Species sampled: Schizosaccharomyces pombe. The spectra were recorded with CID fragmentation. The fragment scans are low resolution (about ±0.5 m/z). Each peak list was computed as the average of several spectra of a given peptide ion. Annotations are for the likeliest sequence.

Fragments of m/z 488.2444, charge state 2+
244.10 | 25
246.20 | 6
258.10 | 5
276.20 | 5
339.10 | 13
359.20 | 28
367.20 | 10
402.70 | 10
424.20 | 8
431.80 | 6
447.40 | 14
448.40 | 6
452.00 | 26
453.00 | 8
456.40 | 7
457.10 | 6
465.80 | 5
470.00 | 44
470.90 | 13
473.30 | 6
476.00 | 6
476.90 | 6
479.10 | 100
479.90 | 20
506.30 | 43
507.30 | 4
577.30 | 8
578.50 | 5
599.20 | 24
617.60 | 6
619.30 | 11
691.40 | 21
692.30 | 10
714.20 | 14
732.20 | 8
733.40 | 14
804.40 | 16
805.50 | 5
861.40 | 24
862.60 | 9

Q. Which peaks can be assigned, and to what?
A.
  244.10 y2
  359.20 y3
  506.30 y4
  619.30 y5
  733.40 y6
  367.20 y6^2+
  470.00 b4
  732.20 b6
  339.10 b3-H2O
  599.20 b5-H2O
  714.20 b6-H2O
  479.10 precursor-H2O^2+
  470.90 b4 13C
  507.30 y4 13C

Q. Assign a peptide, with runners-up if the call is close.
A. ELNLM(+15.99)DPK
Assignment confidence: almost certain, 99%

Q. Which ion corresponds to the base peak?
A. The peak at m/z 479.10 is assigned to precursor-H2O^2+, which represents the whole peptide after loss of water.